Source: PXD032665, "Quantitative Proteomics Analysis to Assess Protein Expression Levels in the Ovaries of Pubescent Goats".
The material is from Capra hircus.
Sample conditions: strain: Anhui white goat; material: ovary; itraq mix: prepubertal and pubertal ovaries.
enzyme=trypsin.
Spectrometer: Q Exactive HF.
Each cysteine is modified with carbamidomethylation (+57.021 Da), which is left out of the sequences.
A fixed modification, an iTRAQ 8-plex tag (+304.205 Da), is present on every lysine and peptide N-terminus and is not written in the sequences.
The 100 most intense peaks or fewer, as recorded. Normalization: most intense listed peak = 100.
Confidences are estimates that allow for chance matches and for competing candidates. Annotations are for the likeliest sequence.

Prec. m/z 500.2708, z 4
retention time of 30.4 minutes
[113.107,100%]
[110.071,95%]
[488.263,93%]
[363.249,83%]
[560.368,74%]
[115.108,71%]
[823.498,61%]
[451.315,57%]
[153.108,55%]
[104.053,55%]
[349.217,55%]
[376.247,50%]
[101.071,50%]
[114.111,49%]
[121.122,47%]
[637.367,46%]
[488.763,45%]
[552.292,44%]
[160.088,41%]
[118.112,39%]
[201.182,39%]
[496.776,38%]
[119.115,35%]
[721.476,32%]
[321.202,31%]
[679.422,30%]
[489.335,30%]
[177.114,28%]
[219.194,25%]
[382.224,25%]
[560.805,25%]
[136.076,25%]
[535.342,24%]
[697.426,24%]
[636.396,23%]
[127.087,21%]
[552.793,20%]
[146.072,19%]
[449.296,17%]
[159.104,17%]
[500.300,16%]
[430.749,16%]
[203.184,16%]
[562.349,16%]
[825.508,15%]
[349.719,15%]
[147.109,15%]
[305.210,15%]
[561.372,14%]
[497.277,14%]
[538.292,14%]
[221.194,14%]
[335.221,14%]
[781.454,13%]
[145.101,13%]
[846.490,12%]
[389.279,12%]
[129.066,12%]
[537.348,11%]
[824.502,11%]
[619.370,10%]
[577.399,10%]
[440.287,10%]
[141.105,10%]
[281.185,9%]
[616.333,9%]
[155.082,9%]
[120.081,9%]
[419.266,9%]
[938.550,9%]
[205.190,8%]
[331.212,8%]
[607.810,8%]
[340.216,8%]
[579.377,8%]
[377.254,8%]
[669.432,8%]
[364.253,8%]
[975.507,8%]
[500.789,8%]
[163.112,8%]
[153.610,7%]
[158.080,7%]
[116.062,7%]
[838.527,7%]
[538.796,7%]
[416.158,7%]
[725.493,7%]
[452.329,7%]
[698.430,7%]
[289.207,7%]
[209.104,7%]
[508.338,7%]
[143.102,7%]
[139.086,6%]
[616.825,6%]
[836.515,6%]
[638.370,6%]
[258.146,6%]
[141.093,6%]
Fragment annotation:
y1 451.315
y2 579.377
y3 636.396
b1 376.247
b2 489.335
b3 560.368
b4 697.426
b4 2+ 349.217
b5 2+ 430.749
b6 975.507
b6 2+ 488.263
b7 2+ 552.292
y2-NH3 562.349
y3-NH3 619.370
b4-H2O 679.422
b4-H2O 2+ 340.216
b8-NH3 2+ 607.810
a4 669.432
int HYD 416.158
imm. Q 101.071
imm. M 104.053
imm. H 110.071
imm. Y 136.076
intact tag 305.210
tag reporter 113.107
tag reporter 114.111
tag reporter 115.108
tag reporter 118.112
tag reporter 119.115
tag reporter 121.122
b4 2+ isotope 349.719
b6 2+ isotope 488.763
b7 2+ isotope 552.793
b3 isotope 561.372
b4 isotope 698.430
Peptide: AIAHYDQQMGQK
Reliability: 99%
Mods: only the fixed ones
Formula: C73[13C]14H140N24[15N]2O25S
Error: -3.7 ppm
Matched intensity: 54%
Bond coverage: 10 of 11
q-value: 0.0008
Order not shown by the fragments: Q8-M9